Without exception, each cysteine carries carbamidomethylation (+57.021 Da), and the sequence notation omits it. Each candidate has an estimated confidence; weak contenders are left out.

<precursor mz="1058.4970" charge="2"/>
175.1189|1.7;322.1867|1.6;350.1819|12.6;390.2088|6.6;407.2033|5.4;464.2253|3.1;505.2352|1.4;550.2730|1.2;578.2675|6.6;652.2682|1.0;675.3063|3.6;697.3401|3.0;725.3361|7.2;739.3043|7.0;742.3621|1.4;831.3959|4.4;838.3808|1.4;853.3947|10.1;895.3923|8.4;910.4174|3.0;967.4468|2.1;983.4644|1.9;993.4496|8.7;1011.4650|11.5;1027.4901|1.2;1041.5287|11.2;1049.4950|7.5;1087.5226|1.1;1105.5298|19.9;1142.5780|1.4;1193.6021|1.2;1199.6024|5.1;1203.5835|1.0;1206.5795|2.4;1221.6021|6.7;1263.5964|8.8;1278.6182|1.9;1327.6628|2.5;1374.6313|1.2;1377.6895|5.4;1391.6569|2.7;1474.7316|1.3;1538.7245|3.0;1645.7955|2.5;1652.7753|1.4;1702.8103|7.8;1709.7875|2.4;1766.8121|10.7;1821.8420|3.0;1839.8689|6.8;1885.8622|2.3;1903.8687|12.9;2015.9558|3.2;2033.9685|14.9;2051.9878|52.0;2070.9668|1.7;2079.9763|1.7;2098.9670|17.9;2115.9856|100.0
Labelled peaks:
* 175.1189 = y1
* 390.2088 = y3
* 505.2352 = y4
* 652.2682 = y5
* 739.3043 = y6
* 895.3923 = y8
* 1105.5298 = y10
* 1206.5795 = y11
* 1263.5964 = y12
* 1391.6569 = y13
* 1538.7245 = y14
* 1652.7753 = y15
* 1709.7875 = y16
* 1766.8121 = y17
* 1903.8687 = y18
* 350.1819 = b3
* 407.2033 = b4
* 464.2253 = b5
* 578.2675 = b6
* 725.3361 = b7
* 853.3947 = b8
* 910.4174 = b9
* 1011.4650 = b10
* 1221.6021 = b12
* 1278.6182 = b13
* 1377.6895 = b14
* 675.3063 = y6-CH4SO
* 831.3959 = y8-CH4SO
* 1041.5287 = y10-CH4SO
* 1087.5226 = y10-H2O
* 1142.5780 = y11-CH4SO
* 1199.6024 = y12-CH4SO
* 1327.6628 = y13-CH4SO
* 1374.6313 = y13-NH3
* 1474.7316 = y14-CH4SO
* 1645.7955 = y16-CH4SO
* 1702.8103 = y17-CH4SO
* 1839.8689 = y18-CH4SO
* 1885.8622 = y18-H2O
* 993.4496 = b10-H2O
* 1203.5835 = b12-H2O
* 322.1867 = a3
* 550.2730 = a6
* 697.3401 = a7
* 983.4644 = a10
* 1193.6021 = a12
* 1049.4950 = precursor-H2O^2
* 2115.9856 = precursor
Sequences that fit:
  (+27.99)-AIHGGNFQGTPIGVSM(+15.99)DNTR	80%

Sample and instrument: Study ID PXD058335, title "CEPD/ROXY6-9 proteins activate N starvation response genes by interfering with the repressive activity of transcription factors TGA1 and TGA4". This one is from Arabidopsis thaliana. Roots labeled with 150 µM biotin for 1 h; streptavidin bead enrichment of biotinylated proteins, SDS-PAGE in-gel trypsin digest, C18 StageTip cleanup; nanoLC-MS/MS on Q Exactive HF, DDA top10 HCD. Sample details: strain: Col-0; material: root; treatment: biotin 150 µM, 1 h; extract: streptavidin pull-down of biotinylated proteins. Proteolysis was carried out with trypsin. Which instrument? Q Exactive HF. These are deconvoluted peaks, so an ion of higher charge, the precursor included, can appear at its 1+ m/z.